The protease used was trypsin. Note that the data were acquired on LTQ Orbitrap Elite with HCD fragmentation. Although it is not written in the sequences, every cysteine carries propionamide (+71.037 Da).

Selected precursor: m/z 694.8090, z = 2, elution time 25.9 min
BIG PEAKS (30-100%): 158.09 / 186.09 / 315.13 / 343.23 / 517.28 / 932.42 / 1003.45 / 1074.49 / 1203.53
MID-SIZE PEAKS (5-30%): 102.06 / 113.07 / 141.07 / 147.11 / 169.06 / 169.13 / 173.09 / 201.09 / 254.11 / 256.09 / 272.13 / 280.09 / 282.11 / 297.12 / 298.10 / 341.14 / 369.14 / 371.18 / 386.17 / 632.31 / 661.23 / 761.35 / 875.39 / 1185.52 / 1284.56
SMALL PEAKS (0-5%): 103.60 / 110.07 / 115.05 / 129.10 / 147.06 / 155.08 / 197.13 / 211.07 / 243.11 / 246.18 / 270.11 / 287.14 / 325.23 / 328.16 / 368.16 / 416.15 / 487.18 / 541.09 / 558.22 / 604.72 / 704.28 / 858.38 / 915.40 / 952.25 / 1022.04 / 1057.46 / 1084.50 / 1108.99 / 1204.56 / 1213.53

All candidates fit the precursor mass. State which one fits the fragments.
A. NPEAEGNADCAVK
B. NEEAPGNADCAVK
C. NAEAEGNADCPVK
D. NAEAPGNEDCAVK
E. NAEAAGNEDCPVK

The answer is E.

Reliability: high
Peak identities: 147.11 -> y1, 246.18 -> y2, 343.23 -> y3, 517.28 -> y4, 632.31 -> y5, 761.35 -> y6, 875.39 -> y7, 932.42 -> y8, 1003.45 -> y9, 1074.49 -> y10, 1203.53 -> y11, 186.09 -> b2, 315.13 -> b3, 386.17 -> b4, 129.10 -> y1-H2O, 325.23 -> y3-H2O, 915.40 -> y8-NH3, 1057.46 -> y10-NH3, 1185.52 -> y11-H2O, 169.06 -> b2-NH3, 297.12 -> b3-H2O, 298.10 -> b3-NH3, 368.16 -> b4-H2O, 369.14 -> b4-NH3, 158.09 -> a2, 287.14 -> a3, 169.13 -> int. PV-CO, 173.09 -> int. AE-CO, 197.13 -> int. PV, 201.09 -> int. AE, 243.11 -> int. AGN, 254.11 -> int. AEA-H2O, 272.13 -> int. AEA, 371.18 -> int. CPV, 416.15 -> int. GNED, 102.06 -> imm E